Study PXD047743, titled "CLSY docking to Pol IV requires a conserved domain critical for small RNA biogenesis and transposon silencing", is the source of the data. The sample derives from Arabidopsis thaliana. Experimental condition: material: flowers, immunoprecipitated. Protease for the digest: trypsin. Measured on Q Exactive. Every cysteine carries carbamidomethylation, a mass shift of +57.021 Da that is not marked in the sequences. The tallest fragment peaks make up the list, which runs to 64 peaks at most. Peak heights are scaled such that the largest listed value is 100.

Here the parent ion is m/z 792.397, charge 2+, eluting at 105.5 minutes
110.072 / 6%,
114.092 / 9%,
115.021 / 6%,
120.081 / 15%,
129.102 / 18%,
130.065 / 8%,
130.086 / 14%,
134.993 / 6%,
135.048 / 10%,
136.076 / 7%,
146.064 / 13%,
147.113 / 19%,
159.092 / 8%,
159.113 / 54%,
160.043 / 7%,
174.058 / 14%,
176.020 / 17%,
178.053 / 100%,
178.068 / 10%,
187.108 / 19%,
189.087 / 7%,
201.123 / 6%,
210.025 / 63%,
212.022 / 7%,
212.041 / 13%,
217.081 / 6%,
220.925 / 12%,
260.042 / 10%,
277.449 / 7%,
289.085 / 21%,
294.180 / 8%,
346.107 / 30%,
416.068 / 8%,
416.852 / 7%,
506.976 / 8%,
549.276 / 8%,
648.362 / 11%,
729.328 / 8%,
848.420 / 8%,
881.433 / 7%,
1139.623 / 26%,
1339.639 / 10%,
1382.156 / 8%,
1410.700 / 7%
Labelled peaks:
147.113,y(1)+ +K
1139.623,y(9)+
648.362,y(11)++ +GV
174.058,b(1)+ +[Acetyl]-M
289.085,b(2)+ +D
346.107,b(3)+ +G
129.102,y(1)-H2O+
130.086,y(1)-NH3+
146.064,a(1)+
549.276,internal-TYQR
120.081,imm. F
136.076,imm. Y
Sequence: [Acetyl]-MDGVTYQRFPTVK, probability 90%
Calculated monoisotopic mass: 1582.7814 Da
Explained intensity: 29%
Cleavages seen: 5 of 12
Precursor neutral mass: 1582.779 Da